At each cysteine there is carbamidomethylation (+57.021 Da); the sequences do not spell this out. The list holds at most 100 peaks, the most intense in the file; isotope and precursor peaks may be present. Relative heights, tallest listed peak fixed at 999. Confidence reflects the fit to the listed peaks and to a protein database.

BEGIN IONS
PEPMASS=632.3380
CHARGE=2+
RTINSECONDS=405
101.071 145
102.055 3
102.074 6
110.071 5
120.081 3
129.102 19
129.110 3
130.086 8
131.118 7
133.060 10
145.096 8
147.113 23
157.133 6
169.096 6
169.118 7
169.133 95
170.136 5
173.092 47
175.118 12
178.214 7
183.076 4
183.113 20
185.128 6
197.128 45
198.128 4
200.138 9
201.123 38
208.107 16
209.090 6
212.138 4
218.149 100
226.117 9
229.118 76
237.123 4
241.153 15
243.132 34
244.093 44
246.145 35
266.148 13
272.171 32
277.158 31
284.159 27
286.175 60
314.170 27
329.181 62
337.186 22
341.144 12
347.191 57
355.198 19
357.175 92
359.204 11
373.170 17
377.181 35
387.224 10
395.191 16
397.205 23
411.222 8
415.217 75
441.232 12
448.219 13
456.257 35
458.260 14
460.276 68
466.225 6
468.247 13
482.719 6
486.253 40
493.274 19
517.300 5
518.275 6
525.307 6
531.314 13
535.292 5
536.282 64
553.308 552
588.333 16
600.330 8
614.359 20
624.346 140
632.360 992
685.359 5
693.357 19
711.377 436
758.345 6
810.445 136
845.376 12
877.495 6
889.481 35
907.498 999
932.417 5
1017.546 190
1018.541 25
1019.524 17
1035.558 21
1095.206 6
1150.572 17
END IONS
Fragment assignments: 175.118 [y1+] | 272.171 [y2+] | 359.204 [y3+] | 456.257 [y4+] | 553.308 [y5+] | 624.346 [y6+] | 810.445 [y8+] | 907.498 [y9+] | 1035.558 [y10+] | 518.275 [y10++] | 1150.572 [y11+] | 229.118 [b2+] | 357.175 [b3+] | 711.377 [b7+] | 536.282 [y5-NH3+] | 347.191 [y7-H2O++] | 397.205 [y8-NH3++] | 889.481 [y9-H2O+] | 1017.546 [y10-H2O+] | 535.292 [b5-H2O+] | 693.357 [b7-H2O+] | 201.123 [a2+] | 329.181 [a3+] | 169.096 [internal-AP] | 169.133 [internal-PV-CO] | 197.128 [internal-PV] | 226.117 [internal-QP] | 244.093 [internal-DQ] | 266.148 [internal-APP] | 284.159 [internal-PVS] | 341.144 [internal-DQP] | 355.198 [internal-PVSA] | 101.071 [imm. Q] | 102.074 [imm. Q isotope] | 170.136 [internal-PV-CO isotope] | 1018.541 [y10-H2O+ isotope]
Proposed peptide: LDQPVSAPPSPR
Confidence: 99%
PTMs: none; Molecular formula: C55H90N16O18; Cleavages seen: 10 of 11; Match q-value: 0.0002; Observed mass: 1262.661 Da; Order not shown by the fragments: V5-S6

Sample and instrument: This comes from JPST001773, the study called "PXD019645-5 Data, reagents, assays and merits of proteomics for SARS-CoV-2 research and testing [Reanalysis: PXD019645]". Proteins were proteolysed with trypsin. Instrument for these spectra: Orbitrap Fusion Lumos.